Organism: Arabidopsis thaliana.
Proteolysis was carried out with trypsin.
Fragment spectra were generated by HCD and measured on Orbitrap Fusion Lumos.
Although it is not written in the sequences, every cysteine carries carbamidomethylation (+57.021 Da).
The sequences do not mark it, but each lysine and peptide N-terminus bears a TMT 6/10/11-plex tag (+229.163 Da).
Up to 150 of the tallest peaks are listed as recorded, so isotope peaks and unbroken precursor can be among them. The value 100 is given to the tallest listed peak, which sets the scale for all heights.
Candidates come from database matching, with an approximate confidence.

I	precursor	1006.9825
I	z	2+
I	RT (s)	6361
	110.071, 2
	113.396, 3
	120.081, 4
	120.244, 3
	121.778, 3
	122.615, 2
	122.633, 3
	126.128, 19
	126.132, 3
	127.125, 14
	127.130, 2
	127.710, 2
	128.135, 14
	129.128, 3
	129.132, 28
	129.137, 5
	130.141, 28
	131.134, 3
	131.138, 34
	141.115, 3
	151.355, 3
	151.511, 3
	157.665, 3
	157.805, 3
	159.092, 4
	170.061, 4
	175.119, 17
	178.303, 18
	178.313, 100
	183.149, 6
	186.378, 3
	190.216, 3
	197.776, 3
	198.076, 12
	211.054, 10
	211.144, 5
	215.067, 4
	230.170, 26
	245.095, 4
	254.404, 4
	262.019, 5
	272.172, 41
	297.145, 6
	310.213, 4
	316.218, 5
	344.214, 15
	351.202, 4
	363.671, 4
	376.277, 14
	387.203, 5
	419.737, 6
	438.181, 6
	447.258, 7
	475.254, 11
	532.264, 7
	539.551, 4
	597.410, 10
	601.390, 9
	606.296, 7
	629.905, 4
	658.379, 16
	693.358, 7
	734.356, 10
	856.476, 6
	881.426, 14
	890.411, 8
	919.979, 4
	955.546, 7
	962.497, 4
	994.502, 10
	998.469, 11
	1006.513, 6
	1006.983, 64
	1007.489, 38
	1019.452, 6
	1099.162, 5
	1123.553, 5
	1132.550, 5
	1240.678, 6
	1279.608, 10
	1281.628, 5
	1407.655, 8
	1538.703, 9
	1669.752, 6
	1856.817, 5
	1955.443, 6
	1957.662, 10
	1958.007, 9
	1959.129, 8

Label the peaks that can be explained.
175.119 y1 | 532.264 y4 | 890.411 y8 | 1019.452 y9 | 1132.550 y10 | 1279.608 y11 | 1407.655 y12 | 1538.703 y13 | 1669.752 y14 | 344.214 b1 | 475.254 b2 | 606.296 b3 | 734.356 b4 | 881.426 b5 | 994.502 b6 | 1123.553 b7 | 1281.628 b9 | 316.218 a1 | 447.258 a2 | 998.469 prec-NH3++ | 1006.983 prec++ | 120.081 F immonium | 159.092 W immonium | 230.170 intact tag | 126.128 reporter | 126.132 reporter | 127.125 reporter | 127.130 reporter | 128.135 reporter | 129.128 reporter | 129.132 reporter | 129.137 reporter | 130.141 reporter | 131.134 reporter | 131.138 reporter | 1007.489 prec++ isotope

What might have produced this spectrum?
NMMQFLEASAENGWR
Est. probability: 99%

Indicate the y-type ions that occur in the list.
y1, y4, y8, y9, y10, y11, y12, y13 and y14.